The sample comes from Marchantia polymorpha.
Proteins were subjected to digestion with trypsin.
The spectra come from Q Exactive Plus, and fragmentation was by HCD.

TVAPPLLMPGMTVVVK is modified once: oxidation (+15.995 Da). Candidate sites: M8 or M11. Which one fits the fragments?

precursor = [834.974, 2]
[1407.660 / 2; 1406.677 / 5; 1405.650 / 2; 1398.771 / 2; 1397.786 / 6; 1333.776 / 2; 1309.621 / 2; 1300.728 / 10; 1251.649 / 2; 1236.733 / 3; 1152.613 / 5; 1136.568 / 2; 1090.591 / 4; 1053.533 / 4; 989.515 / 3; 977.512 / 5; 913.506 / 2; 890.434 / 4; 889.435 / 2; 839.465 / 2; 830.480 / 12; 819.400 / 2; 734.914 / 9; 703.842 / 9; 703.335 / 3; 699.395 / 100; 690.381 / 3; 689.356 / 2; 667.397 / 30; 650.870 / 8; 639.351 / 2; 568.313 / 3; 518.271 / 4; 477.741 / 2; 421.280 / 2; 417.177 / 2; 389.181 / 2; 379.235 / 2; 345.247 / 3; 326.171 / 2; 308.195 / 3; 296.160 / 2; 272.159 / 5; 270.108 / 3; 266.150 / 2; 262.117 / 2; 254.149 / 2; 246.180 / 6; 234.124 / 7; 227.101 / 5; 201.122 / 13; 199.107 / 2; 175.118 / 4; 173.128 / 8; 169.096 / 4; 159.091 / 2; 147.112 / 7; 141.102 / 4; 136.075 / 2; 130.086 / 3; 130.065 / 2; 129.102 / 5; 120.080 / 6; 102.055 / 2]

M8, not M11, is consistent with y8 at 830.480 and b8 at 839.465. The site is M8: TVAPPLLM(+15.99)PGMTVVVK.

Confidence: confident
Interpreted peaks:
147.11,y1
246.18,y2
345.25,y3
830.48,y8
977.51,y9
1090.59,y10
1300.73,y12
650.87,y12++
1397.79,y13
699.40,y13++
734.91,y14++
201.12,b2
272.16,b3
839.47,b8
129.10,y1-H2O
130.09,y1-NH3
1236.73,y12-CH4SO
1333.78,y13-CH4SO
667.40,y13-CH4SO++
690.38,y13-H2O++
254.15,b3-H2O
173.13,a2
141.10,int(AP-CO)
169.10,int(AP)
266.15,int(APP)
308.20,int(PPL)
379.24,int(APPL)
389.18,int(GMTV)
421.28,int(PPLL)
568.31,int(PPLLM(+15.99))